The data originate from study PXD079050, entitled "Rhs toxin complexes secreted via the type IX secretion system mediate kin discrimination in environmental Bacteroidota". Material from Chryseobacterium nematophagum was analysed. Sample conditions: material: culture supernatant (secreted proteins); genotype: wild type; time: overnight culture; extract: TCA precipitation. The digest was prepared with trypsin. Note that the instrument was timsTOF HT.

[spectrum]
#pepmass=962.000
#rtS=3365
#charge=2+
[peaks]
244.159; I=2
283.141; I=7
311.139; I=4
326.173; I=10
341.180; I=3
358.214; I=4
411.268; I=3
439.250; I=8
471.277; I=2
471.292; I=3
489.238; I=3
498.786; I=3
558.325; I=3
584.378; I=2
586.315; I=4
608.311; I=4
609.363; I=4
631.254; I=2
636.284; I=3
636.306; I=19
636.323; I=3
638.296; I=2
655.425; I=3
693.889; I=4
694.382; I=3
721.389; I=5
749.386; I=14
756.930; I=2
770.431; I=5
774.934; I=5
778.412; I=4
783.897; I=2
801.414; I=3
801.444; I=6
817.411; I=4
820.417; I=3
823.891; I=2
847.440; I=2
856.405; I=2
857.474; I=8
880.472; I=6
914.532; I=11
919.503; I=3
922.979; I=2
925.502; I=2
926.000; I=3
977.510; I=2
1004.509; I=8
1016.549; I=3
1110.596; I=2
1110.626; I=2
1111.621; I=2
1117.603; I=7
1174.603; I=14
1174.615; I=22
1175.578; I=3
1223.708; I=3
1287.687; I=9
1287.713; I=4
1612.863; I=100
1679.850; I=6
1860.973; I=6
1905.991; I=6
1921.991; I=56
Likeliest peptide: YFPEVLGLM(+15.99)SDAIINPK [confident, 99%]
Modified residues: oxidation on M9 | Theoretical neutral mass: 1921.9859 Da | Matched intensity: 57% | Backbone bonds with an ion: 14 of 16 | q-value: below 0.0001 | Observed mass: 1921.985 Da | Residues the ladder does not order: P3-E4, P16-K17
Fragment assignments: 358.21 y3, 471.29 y4, 584.38 y5, 655.43 y6, 770.43 y7, 857.47 y8, 1004.51 y9, 1117.60 y10, 1174.62 y11, 1287.69 y12, 693.89 y13++, 1612.86 y15, 880.47 y16++, 311.14 b2, 636.31 b5, 749.39 b6, 919.50 b8, 1679.85 b15, 341.18 y3-NH3, 1223.71 y12-CH4SO, 283.14 a2, 608.31 a5, 721.39 a6, 326.17 int. PEV, 609.36 int. PEVLGL